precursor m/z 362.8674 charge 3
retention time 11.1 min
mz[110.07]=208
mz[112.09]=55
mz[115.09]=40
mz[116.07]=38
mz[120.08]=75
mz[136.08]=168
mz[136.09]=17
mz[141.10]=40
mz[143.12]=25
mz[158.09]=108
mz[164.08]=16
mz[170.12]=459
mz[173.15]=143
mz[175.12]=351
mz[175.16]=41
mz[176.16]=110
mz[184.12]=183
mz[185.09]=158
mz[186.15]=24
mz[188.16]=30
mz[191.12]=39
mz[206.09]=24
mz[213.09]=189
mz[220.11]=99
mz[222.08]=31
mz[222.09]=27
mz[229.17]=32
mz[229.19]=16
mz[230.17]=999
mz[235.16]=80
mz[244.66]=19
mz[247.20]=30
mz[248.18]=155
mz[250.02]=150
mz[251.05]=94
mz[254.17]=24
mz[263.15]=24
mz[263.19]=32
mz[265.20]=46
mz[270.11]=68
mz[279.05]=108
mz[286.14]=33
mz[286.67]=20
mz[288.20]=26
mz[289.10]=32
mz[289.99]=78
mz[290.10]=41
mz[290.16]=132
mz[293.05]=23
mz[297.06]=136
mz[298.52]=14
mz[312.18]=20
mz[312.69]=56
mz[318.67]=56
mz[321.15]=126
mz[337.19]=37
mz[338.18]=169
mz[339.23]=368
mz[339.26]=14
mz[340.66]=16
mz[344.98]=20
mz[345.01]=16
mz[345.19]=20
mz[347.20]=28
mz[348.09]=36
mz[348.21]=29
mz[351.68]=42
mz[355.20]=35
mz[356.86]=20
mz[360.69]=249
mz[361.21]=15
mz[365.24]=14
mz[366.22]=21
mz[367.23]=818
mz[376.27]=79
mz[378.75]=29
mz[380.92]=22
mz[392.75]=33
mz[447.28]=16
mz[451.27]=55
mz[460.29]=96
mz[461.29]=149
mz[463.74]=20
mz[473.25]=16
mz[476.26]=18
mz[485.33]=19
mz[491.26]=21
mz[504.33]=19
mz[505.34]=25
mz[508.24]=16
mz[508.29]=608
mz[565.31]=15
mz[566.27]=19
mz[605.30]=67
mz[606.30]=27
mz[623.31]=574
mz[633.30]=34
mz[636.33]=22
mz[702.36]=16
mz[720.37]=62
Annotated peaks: 175.12 = y_1; 338.18 = y_2; 451.27 = y_3; 508.29 = y_4; 623.31 = y_5; 720.37 = y_6; 360.69 = y_6 2+; 367.23 = b_1; 184.12 = b_1 2+; 290.16 = b_3 2+; 636.33 = b_4; 318.67 = b_4 2+; 158.09 = y_1-NH3; 321.15 = y_2-NH3; 491.26 = y_4-NH3; 605.30 = y_5-H2O; 702.36 = y_6-H2O; 351.68 = y_6-H2O 2+; 339.23 = a_1; 356.86 = precursor-H2O 3+; 185.09 = internal-PD-CO; 213.09 = internal-PD; 270.11 = internal-PDG; 286.14 = internal-DGL; 110.07 = immonium H; 112.09 = immonium R-NH3; 136.08 = immonium Y; 230.17 = cleaved tag
Hits: {"(tmt)-HPDGLYR": "99%"}
Calculated monoisotopic mass: 1085.5821 Da
Error: -1.6 ppm
Matched intensity: 63%
Bonds covered: 6 of 6
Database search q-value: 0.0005
Order not shown by the fragments: none

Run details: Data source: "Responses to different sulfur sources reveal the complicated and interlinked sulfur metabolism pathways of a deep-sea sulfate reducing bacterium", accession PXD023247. Species sampled: Oceanidesulfovibrio marinus. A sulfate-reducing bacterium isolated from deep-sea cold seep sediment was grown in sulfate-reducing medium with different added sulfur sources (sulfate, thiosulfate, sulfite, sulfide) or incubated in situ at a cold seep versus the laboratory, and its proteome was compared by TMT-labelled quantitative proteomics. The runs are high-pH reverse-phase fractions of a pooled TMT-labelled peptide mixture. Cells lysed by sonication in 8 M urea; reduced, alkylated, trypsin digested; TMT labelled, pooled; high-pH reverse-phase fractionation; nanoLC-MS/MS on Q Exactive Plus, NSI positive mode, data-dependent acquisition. Recorded for this sample: run type: fraction series; strain: CS1; material: cells. Proteins were subjected to digestion with trypsin. Spectra from Q Exactive Plus, fragmentation method HCD.